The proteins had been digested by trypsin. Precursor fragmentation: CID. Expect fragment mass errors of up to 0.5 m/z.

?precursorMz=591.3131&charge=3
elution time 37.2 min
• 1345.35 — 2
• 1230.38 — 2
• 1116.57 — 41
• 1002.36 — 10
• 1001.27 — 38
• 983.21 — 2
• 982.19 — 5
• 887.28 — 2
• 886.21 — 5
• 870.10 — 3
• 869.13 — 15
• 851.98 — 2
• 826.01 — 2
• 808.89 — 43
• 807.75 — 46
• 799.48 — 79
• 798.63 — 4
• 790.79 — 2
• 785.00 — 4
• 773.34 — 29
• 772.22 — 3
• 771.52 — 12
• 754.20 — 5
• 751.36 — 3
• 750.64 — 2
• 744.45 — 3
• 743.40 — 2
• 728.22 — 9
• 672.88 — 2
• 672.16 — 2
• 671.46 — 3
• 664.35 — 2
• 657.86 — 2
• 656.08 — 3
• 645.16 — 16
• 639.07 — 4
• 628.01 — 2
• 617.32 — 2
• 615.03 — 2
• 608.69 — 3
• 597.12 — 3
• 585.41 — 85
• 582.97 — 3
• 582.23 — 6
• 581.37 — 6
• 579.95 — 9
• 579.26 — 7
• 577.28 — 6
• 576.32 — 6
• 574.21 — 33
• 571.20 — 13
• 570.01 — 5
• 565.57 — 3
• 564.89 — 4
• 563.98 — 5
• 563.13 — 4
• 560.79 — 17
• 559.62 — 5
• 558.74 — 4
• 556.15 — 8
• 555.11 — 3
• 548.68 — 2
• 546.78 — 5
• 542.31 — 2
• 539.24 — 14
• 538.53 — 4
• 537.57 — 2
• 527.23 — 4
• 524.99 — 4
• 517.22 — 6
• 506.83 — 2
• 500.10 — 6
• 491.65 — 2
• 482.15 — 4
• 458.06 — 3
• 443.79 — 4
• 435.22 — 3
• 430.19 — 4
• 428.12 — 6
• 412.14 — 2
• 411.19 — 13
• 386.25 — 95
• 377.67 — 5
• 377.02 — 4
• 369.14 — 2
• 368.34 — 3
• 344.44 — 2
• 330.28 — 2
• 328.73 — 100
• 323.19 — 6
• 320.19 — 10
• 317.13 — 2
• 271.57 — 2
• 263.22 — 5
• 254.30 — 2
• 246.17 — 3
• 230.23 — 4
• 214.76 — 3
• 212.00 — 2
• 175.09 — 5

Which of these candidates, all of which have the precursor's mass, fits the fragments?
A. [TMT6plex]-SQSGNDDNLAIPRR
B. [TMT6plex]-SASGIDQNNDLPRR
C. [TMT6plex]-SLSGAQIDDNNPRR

Result: C, [TMT6plex]-SLSGAQIDDNNPRR.

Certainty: high, 99%
Peaks accounted for: {"175.09": "y(1)", "317.13": "b(1)", "328.73": "y(5) 2+", "386.25": "y(6) 2+", "411.19": "y(3)-NH3", "428.12": "y(3)", "430.19": "b(2)", "517.22": "b(3)", "558.74": "b(9) 2+", "574.21": "b(4)", "585.41": "precursor-H2O 3+", "645.16": "b(5)", "728.22": "y(13) 2+", "771.52": "y(6)", "773.34": "b(6)", "799.48": "b(13) 2+", "1001.27": "b(8)", "1002.36": "b(8) 13C", "1116.57": "b(9)", "1230.38": "b(10)"}